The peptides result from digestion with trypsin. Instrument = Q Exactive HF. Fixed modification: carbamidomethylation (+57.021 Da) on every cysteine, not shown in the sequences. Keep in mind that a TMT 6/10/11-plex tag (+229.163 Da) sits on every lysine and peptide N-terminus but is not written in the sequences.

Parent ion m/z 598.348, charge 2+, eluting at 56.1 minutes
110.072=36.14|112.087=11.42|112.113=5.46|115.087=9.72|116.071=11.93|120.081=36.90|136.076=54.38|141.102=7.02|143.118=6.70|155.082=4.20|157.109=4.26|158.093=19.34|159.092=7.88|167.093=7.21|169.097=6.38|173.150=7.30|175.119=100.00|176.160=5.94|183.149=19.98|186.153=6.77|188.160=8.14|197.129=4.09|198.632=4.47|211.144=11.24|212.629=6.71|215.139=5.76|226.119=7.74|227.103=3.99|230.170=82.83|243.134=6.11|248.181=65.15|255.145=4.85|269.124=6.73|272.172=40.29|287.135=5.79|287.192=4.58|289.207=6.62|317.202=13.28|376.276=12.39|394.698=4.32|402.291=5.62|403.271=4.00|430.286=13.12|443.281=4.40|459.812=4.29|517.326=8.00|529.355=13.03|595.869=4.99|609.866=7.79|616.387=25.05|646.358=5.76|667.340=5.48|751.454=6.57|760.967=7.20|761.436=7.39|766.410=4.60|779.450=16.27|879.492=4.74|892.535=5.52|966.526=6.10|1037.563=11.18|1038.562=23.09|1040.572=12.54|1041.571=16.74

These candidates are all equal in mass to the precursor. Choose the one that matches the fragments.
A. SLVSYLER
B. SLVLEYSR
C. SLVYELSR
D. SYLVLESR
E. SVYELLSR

A: SLVSYLER.

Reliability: 99%
What each peak is: 175.119: y(1), 667.340: y(5), 766.410: y(6), 879.492: y(7), 317.202: b(1), 430.286: b(2), 529.355: b(3), 616.387: b(4), 779.450: b(5), 892.535: b(6), 157.109: y(1)-H2O, 158.093: y(1)-NH3, 287.135: y(2)-NH3, 761.436: b(5)-H2O, 289.207: a(1), 402.291: a(2), 751.454: a(5), 112.087: imm. R-NH3, 136.076: imm. Y, 230.170: cleaved tag